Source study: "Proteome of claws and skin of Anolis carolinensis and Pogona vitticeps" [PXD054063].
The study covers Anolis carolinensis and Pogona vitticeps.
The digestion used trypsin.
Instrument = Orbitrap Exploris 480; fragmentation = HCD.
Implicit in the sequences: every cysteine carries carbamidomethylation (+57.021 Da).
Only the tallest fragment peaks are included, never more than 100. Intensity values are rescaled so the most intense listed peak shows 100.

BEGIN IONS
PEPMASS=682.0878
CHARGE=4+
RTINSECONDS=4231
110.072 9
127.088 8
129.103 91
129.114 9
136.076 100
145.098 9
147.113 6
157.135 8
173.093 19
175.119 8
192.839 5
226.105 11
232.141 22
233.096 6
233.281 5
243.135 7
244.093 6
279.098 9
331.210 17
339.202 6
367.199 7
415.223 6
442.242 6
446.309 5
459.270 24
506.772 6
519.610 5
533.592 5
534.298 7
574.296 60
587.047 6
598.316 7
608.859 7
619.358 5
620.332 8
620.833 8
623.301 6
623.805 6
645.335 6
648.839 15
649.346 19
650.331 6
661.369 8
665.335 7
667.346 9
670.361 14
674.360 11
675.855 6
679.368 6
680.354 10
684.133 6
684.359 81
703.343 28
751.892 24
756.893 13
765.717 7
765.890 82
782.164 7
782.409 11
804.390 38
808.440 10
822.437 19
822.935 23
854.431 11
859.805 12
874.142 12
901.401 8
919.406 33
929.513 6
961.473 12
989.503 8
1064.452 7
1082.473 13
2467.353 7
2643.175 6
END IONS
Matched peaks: 136.076 Y immonium | 765.890 b14^2 | 684.359 b13^2 | 574.296 y5 | 804.390 y7 | 919.406 y8 | 703.343 y6 | 459.270 y4 | 822.935 b15^2 iso1 | 232.141 y2 | 173.093 b2 | 822.437 b15^2 | 649.346 b12^2 iso1 | 331.210 y3 | 648.839 b12^2 | 756.893 b14-H2O^2 | 1082.473 y9 | 961.473 b17^2 | 279.098 YD internal | 145.098 a2 | 110.072 H immonium | 129.114 R immonium | 901.401 y8-H2O | 175.119 y1 | 620.833 b11^2 iso1 | 620.332 b11^2 | 243.135 IE internal | 1064.452 y9-H2O | 442.242 y4-NH3 | 244.093 DQ internal | 675.855 b13-NH3^2 | 415.223 b4
Possible sequences:
- TAIEVGFRHIDGAYIYDTEDQVGR, tentative
- TAIEVGFRHIDGAYLYDTEDQVGR, tentative
Observed mass: 2724.322 Da